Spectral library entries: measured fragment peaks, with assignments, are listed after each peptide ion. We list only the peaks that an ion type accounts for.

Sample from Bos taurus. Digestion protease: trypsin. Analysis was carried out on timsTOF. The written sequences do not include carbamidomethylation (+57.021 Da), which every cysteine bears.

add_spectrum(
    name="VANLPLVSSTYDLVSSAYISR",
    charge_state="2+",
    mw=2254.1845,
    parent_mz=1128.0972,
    x=[285.151, 381.215, 398.237, 495.288, 590.367, 591.344, 608.374, 609.328, 679.451, 690.417, 696.360, 707.438, 776.468, 783.397, 794.473, 964.552, 986.022, 995.544, 1461.716, 1548.744, 1857.953, 2255.188],
    RelativeIntensity=[3, 7, 10, 9, 2, 3, 4, 3, 3, 4, 14, 25, 4, 16, 8, 3, 4, 10, 11, 4, 36, 100],
    assignment=["b3", "b4-17", "b4", "b5", "b6-18", "b6-17", "b6", "y5", "a7", "b7-17", "y6", "b7", "b8-18", "y7", "b8", "b10-18", "y18(2+)", "y9", "y13", "y14", "y17", "precursor"]
)
Est. probability: 99%

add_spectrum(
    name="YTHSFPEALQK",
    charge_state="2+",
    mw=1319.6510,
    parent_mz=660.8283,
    x=[237.123, 265.118, 298.139, 402.177, 431.685, 459.290, 471.197, 473.208, 489.199, 519.769, 528.773, 570.294, 579.296, 618.265, 636.274, 651.823, 685.383, 919.486, 920.489, 933.406, 1056.536, 1320.648],
    RelativeIntensity=[5, 4, 8, 9, 7, 7, 15, 4, 8, 4, 66, 5, 4, 12, 10, 24, 51, 14, 16, 13, 9, 100],
    assignment=["a2", "b2", "int. PEA", "b3", "b7(2+)", "y4", "b4-18", "int. THSF", "b4", "y9-18(2+)", "y9(2+)", "y10-18(2+)", "y10(2+)", "b5-18", "b5", "precursor-18(2+)", "y6", "y8", "y8 iso1", "b8", "y9", "precursor"]
)
Est. probability: 99%

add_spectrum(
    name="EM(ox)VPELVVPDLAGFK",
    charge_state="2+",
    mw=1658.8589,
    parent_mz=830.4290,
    x=[259.072, 277.086, 326.167, 340.185, 358.146, 376.152, 535.321, 584.235, 633.322, 642.861, 697.327, 747.397, 796.379, 814.404, 846.474, 913.474, 945.529, 1058.614, 1169.644, 1284.739],
    RelativeIntensity=[8, 39, 14, 24, 11, 24, 13, 10, 9, 29, 22, 100, 11, 12, 88, 10, 18, 30, 16, 22],
    assignment=["b2-18", "b2", "int. VPE", "int. PEL", "b3-18", "b3", "y5", "b5-18", "y6-17", "y12(2+)", "b6-18", "y7", "b7-18", "b7", "y8", "b8", "y9", "y10", "y11-18", "y12"]
)
Est. probability: 99%

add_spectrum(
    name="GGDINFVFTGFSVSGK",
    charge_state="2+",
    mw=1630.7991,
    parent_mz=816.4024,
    x=[229.118, 315.164, 343.156, 390.232, 440.175, 457.202, 477.265, 576.276, 587.240, 604.269, 681.353, 686.314, 703.337, 782.398, 911.461, 929.468, 1008.472, 1028.535, 1289.647, 1631.795],
    RelativeIntensity=[5, 5, 16, 6, 6, 6, 20, 8, 38, 32, 45, 11, 21, 36, 7, 100, 5, 74, 45, 10],
    assignment=["int. DI", "a4", "b4", "y4", "b5-17", "b5", "y5", "a6", "b6-17", "b6", "y7", "b7-17", "b7", "y8", "y9-18", "y9", "b10", "y10", "y12", "precursor"]
)
Est. probability: 99%

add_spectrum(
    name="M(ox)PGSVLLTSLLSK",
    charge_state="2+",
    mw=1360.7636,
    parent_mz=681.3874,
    x=[341.178, 371.142, 424.217, 454.261, 460.223, 488.219, 547.340, 601.299, 607.867, 648.388, 714.380, 761.472, 874.555, 902.455, 973.621, 1060.659, 1117.680, 1214.743, 1361.770],
    RelativeIntensity=[6, 7, 6, 7, 11, 7, 13, 15, 29, 23, 5, 38, 55, 15, 30, 7, 31, 16, 100],
    assignment=["int. PGSV", "b4-18", "b5-64", "int. PGSVL", "a5", "b5", "y5", "b6", "y12(2+)", "y6", "b7", "y7", "y8", "b9", "y9", "y10", "y11", "y12", "precursor"]
)
Est. probability: 99%